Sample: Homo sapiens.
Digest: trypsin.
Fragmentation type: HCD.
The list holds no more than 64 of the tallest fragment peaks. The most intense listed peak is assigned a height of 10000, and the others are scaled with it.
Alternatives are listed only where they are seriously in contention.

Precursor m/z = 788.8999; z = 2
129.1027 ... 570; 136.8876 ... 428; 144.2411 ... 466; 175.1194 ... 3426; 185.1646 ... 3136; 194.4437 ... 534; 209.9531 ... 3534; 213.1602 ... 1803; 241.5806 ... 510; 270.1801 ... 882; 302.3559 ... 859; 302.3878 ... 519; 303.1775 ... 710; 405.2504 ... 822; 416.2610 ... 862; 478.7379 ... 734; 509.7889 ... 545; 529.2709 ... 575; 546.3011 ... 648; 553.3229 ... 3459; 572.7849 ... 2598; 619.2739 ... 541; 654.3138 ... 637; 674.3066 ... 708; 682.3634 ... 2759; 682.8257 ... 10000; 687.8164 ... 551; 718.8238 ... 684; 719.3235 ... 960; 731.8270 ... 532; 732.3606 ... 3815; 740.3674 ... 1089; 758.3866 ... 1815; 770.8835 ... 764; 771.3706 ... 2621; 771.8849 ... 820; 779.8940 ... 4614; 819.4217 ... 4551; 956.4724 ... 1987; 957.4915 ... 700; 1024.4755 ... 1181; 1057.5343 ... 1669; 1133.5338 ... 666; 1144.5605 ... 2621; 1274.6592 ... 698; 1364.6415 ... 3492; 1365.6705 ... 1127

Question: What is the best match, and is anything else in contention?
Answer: IVGYSTHHEHLQR
P(correct): 99%

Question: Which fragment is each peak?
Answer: y1 = 175.1194; y2 = 303.1775; y3 = 416.2610; y4 = 553.3229; y5 = 682.3634; y6 = 819.4217; y7 = 956.4724; y7++ = 478.7379; y8 = 1057.5343; y8++ = 529.2709; y9 = 1144.5605; y9++ = 572.7849; y10++ = 654.3138; y11 = 1364.6415; y11++ = 682.8257; y12++ = 732.3606; b2 = 213.1602; b3 = 270.1801; b7 = 758.3866; b9 = 1024.4755; y11-NH3++ = 674.3066; b7-H2O = 740.3674; a2 = 185.1646; precursor-H2O++ = 779.8940

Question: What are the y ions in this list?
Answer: y1, y2, y3, y4, y5, y6, y7, y8, y9, y10, y11 and y12.